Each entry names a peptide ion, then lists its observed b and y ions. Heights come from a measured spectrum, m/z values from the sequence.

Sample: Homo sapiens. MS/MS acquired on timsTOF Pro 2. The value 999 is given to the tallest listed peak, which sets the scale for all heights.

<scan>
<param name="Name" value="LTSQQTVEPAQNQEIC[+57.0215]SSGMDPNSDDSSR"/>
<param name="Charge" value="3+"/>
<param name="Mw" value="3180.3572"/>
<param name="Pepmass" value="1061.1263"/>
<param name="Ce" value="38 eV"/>
<mass>558.288 579.237 758.404 814.320 877.365 887.447 992.392 1055.537 1147.966 1180.453 1183.595 1212.487 1267.485 1514.548</mass>
<h>420 361 999 984 722 435 282 99 371 302 119 534 287 45</h>
<assignment>"b5" "y5" "b7" "y15++" "y8" "b8" "y9" "b10" "y21++" "y11" "b11" "y22++" "y12" "y14"</assignment>
</scan>

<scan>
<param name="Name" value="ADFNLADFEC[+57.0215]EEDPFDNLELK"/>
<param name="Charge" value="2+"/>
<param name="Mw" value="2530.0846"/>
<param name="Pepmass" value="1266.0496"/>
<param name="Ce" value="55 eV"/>
<mass>502.324 561.267 747.331 975.515 1090.542</mass>
<h>540 540 738 639 999</h>
<assignment>"y4" "b5" "b7" "y8" "y9"</assignment>
</scan>

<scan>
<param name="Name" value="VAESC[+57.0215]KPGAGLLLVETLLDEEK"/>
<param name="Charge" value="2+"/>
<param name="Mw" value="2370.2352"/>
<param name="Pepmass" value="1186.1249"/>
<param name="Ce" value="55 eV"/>
<mass>405.198 520.225 547.218 633.309 675.313 976.483 1188.636</mass>
<h>773 627 408 809 583 467 999</h>
<assignment>"y3" "y4" "b5" "y5" "b6" "y8" "y10"</assignment>
</scan>

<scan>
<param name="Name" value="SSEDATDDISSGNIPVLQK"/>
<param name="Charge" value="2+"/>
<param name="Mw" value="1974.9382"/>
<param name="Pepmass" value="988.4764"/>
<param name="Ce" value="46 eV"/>
<mass>388.255 419.141 487.324 490.178 584.377 591.226 697.461 706.253 811.504 821.280 868.525 934.364 955.557 1042.589 1270.700 1279.492 1385.727 1392.576</mass>
<h>364 311 242 270 999 524 356 413 287 315 180 311 131 549 151 508 282 270</h>
<assignment>"y3" "b4" "y4" "b5" "y5" "b6" "y6" "b7" "y7" "b8" "y8" "b9" "y9" "y10" "y12" "b13" "y13" "b14"</assignment>
</scan>

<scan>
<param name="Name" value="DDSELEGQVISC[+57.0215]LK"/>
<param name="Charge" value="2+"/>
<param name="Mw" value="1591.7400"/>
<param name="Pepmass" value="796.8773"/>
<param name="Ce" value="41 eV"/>
<mass>318.093 420.228 447.136 507.260 560.220 620.344 689.262 719.412 746.284 847.471 874.342 904.492 1033.535 1146.619</mass>
<h>619 772 980 993 925 717 349 723 539 362 325 588 999 515</h>
<assignment>"b3" "y3" "b4" "y4" "b5" "y5" "b6" "y6" "b7" "y7" "b8" "y8" "y9" "y10"</assignment>
</scan>

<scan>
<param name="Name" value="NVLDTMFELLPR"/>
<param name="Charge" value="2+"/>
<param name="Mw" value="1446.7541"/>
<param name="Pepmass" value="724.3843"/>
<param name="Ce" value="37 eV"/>
<mass>327.203 385.256 498.340 543.277 774.451 905.491 1006.539 1121.566 1234.650</mass>
<h>544 460 999 417 661 305 253 422 342</h>
<assignment>"b3" "y3" "y4" "b5" "y6" "y7" "y8" "y9" "y10"</assignment>
</scan>

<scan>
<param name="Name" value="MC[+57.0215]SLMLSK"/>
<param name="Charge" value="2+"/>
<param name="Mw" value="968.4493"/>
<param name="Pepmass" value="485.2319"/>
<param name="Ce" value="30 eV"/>
<mass>347.229 379.110 478.269 492.194 591.353 623.235 678.385 838.416</mass>
<h>200 200 148 239 224 122 999 379</h>
<assignment>"y3" "b3" "y4" "b4" "y5" "b5" "y6" "y7"</assignment>
</scan>

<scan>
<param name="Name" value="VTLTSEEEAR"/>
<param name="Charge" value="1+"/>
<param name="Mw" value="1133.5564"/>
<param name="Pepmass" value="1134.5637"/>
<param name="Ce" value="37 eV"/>
<mass>375.199 415.255 504.241 631.330 760.372</mass>
<h>999 701 701 830 838</h>
<assignment>"y3" "b4" "y4" "b6" "b7"</assignment>
</scan>

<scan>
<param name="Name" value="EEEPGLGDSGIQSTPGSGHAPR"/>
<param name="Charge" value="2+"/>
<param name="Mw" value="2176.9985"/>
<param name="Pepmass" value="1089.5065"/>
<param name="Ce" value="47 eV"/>
<mass>272.172 480.268 537.289 778.395 827.342 1084.479 1094.534 1264.639 1523.720</mass>
<h>999 648 682 400 730 351 482 661 489</h>
<assignment>"y2" "y4" "y5" "y8" "b8" "b11" "y11" "y13" "y16"</assignment>
</scan>

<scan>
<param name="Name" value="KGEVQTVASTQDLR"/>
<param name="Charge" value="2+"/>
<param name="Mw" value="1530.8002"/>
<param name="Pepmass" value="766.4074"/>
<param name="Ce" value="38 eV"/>
<mass>288.203 315.166 414.235 531.289 542.293 719.368 742.409 790.405 813.446 889.474 900.479 990.521 1118.580 1346.691</mass>
<h>520 730 831 546 957 445 361 881 462 554 462 999 176 462</h>
<assignment>"y2" "b3" "b4" "y4" "b5" "y6" "b7" "y7" "b8" "y8" "b9" "y9" "y10" "y12"</assignment>
</scan>

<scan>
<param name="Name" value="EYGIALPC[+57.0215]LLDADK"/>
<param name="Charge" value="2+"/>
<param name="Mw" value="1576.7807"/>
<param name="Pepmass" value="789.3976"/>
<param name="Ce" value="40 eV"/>
<mass>463.219 647.340 834.403 931.455 1017.507 1044.539 1115.577</mass>
<h>311 245 664 999 359 676 401</h>
<assignment>"b4" "b6" "y7" "y8" "b9" "y9" "y10"</assignment>
</scan>

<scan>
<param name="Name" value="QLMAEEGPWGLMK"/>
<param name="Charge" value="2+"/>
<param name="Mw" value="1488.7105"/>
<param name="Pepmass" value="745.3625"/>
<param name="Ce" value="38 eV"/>
<mass>242.150 373.190 444.228 448.259 702.313 731.391 788.412 917.455 1042.466 1046.498 1117.535 1212.572 1248.575 1343.612 1361.659</mass>
<h>999 644 623 398 301 881 403 806 446 457 886 419 48 349 301</h>
<assignment>"b2" "b3" "b4" "y4" "b6" "y6" "y7" "y8" "b9" "y9" "y10" "b11" "y11" "b12" "y12"</assignment>
</scan>

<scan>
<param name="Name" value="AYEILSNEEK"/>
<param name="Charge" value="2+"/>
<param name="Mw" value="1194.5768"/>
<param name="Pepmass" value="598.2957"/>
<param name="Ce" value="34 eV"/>
<mass>364.150 519.241 606.273 719.357 832.441 961.484</mass>
<h>999 809 90 999 539 979</h>
<assignment>"b3" "y4" "y5" "y6" "y7" "y8"</assignment>
</scan>